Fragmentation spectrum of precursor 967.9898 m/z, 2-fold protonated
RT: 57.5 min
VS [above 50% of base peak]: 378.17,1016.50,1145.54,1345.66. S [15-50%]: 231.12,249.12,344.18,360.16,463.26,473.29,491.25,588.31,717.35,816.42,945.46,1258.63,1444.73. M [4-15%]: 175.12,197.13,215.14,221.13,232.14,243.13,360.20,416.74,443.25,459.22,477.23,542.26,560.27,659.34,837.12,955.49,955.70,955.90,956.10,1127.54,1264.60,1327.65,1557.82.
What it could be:
1) FTEIVSLEAEVEDLQGR | 99%
Modifications: none
Elemental formula: C84H135N21O31
Theoretical neutral mass: 1933.9633 Da
Error: +0.9 ppm
Intensity explained: 87%
Cleavages seen: 15 of 16
Protein: Transcriptional regulatory protein PdtaR (FRAAL4619, Q0RGX5)
Residues: 127-143
Stretches of unproven order: F1-T2
Fragment matches:
175.12 → y1 +R
232.14 → y2 +G
360.20 → y3 +Q
473.29 → y4 +L
588.31 → y5 +D
717.35 → y6 +E
816.42 → y7 +V
945.46 → y8 +E
1016.50 → y9 +A
1145.54 → y10 +E
1258.63 → y11 +L
1345.66 → y12 +S
1444.73 → y13 +V
1557.82 → y14 +I
249.12 → b2 +FT
378.17 → b3 +E
491.25 → b4 +I
1127.54 → y10-H2O
1327.65 → y12-H2O
231.12 → b2-H2O
360.16 → b3-H2O
659.34 → b6-H2O
221.13 → a2
463.26 → a4
215.14 → int EI-CO
243.13 → int EI
344.18 → int TEI

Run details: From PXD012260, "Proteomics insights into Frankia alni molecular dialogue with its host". Taxonomy: Frankia alni ACN14a. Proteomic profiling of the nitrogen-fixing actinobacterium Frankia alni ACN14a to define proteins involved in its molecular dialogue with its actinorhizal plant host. Sample conditions: strain: ACN14a. The digestion used trypsin. Recorded on Q Exactive.